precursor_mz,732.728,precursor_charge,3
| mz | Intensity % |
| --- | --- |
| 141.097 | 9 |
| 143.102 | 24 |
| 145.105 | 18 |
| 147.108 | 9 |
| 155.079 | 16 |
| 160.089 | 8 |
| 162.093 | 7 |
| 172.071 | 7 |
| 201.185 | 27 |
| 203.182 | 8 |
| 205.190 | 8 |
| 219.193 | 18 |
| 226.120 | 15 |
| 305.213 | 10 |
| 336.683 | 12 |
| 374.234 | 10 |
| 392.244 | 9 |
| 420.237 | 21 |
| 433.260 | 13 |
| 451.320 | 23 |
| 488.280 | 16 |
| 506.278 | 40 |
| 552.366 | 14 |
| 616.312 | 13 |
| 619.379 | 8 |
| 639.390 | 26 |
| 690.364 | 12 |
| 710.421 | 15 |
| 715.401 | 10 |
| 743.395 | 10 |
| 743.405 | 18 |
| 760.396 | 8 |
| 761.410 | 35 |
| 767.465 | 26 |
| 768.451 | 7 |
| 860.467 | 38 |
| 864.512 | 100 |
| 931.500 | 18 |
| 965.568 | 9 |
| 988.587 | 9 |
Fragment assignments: 172.071 int. GN, 226.120 int. PGA, 305.213 tag ion, 392.244 b1, 451.320 y1, 488.280 b2-H2O, 506.278 b2, 552.366 y2, 639.390 y3, 690.364 b4, 710.421 y4, 743.395 b5-H2O, 761.410 b5, 767.465 y5, 860.467 b6, 864.512 y6, 931.500 b7, 965.568 y7
Candidate: (+304.21)-SNPSAVAGNETPGASTK(+304.21)
Probability correct: 0.99
Modifications: an iTRAQ 8-plex tag on the N-terminus and an iTRAQ 8-plex tag on K17; Calculated monoisotopic mass: 2195.1643 Da; From protein: Tight junction protein 2 (TJP2, Q9UDY2); Protein's organism: Homo sapiens

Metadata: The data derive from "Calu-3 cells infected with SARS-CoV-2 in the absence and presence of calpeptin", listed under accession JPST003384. The sample comes from Homo sapiens. Digestion protease: trypsin. Spectra were acquired on TripleTOF 5600.